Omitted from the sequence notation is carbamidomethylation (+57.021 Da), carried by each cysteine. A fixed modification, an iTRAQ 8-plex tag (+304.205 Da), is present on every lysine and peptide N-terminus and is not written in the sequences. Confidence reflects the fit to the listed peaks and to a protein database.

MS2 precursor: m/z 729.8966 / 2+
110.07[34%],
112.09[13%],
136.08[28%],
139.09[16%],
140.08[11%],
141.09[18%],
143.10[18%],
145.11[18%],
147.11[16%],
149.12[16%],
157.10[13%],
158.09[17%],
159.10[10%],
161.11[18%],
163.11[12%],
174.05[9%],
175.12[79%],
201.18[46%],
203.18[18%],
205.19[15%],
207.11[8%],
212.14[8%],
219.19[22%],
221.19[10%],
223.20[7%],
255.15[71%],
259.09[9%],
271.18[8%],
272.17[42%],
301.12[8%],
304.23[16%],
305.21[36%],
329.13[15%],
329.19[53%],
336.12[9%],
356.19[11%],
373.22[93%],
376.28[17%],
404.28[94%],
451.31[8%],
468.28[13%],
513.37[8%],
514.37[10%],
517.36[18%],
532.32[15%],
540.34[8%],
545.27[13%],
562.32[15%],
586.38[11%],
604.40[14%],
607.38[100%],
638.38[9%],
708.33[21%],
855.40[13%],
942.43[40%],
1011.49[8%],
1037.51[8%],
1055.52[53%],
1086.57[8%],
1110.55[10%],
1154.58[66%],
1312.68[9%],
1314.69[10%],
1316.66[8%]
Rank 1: VLSFYGDTPR
Probability correct: 99%
Modifications: only the fixed ones | Error: -2.4 ppm | Intensity explained: 46% | Neutral mass: 1457.779 Da
Ion assignments: 404.28 = b1+, 373.22 = y3+, 175.12 = y1+, 255.15 = y2-NH3+, 1055.52 = y9+, 272.17 = y2+, 942.43 = y8+, 136.08 = Imm-Y, 708.33 = y6+, 517.36 = b2+, 158.09 = y1-NH3+, 376.28 = a1+, 604.40 = b3+, 545.27 = y5+, 112.09 = Imm-R-NH3, 855.40 = y7+, 356.19 = y3-NH3+, 586.38 = b3-H2O+, 336.12 = int YGD, 1086.57 = b7+, 1037.51 = y9-H2O+

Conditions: Source species: Phaeodactylum tricornutum. Experimental condition: material: cells. Digestion of the proteins employed trypsin. Acquisition was done on LTQ Orbitrap Velos.